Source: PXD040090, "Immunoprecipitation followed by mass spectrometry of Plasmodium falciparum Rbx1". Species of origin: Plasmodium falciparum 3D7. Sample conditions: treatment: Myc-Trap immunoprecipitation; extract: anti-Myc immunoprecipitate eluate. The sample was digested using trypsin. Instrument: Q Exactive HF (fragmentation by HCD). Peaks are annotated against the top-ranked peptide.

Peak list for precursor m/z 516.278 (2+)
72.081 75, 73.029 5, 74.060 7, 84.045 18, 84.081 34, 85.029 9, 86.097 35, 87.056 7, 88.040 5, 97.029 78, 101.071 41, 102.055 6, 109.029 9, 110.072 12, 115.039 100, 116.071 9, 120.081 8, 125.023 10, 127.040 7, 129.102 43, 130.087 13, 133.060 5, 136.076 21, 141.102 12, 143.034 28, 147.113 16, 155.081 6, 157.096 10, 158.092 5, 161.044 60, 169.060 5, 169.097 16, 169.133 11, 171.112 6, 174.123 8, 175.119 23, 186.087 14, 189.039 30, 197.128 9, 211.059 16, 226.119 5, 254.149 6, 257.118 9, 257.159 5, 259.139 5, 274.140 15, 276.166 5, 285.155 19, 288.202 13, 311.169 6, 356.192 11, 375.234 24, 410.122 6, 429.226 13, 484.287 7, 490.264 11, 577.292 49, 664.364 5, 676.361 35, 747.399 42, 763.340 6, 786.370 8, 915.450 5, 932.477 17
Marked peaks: y1 +R at 175.119, y2 +T at 276.166, y3 +V at 375.234, y4 +D at 490.264, y5 +S at 577.292, y6 +V at 676.361, y7 +A at 747.399, y9 +GQ at 932.477, b2 +VG at 157.096, b3 +Q at 285.155, b4 +A at 356.192, y1-NH3 at 158.092, y2-NH3 at 259.139, y8-H2O(2+) at 429.226, y9-NH3 at 915.450, a2 at 129.102, a3 at 257.159, V immonium at 72.081, T immonium at 74.060, Q-NH3 immonium at 84.045, D immonium at 88.040, Q immonium at 101.071
Call: VGQAVSDVTR
Estimated probability: 99%
Alternatives: none close
Molecular formula: C42H74N14O16 | Monoisotopic mass: 1030.5407 Da | Matched intensity: 40% | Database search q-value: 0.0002 | Protein: VPS13 domain-containing protein, putative (PF3D7_1346400, C0H5H6) | Protein positions: 5800-5809 | Taxon: Plasmodium falciparum | Neutral mass: 1030.541 Da